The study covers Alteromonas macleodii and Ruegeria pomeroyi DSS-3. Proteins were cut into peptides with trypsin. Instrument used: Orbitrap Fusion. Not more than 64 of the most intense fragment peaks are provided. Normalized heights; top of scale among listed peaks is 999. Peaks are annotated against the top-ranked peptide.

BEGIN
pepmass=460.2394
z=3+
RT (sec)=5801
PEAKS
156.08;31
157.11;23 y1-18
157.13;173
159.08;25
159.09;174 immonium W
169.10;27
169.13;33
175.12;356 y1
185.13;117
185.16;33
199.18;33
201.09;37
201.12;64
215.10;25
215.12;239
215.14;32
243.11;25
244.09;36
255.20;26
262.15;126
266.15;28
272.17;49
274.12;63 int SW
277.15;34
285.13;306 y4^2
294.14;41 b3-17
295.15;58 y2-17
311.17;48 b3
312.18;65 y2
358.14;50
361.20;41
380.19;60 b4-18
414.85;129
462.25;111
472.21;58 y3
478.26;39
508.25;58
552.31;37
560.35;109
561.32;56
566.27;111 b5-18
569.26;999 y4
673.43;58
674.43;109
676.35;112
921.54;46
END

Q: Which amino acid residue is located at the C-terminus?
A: Residue: arginine (R).

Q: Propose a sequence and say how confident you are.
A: NPVSWLIPC(cam)HR (0.99)

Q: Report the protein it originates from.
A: methylated-DNA--[protein]-cysteine S-methyltransferase (SPO3578, Q5LMI5, Ruegeria pomeroyi), residues 242 to 252.

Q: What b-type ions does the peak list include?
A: b3.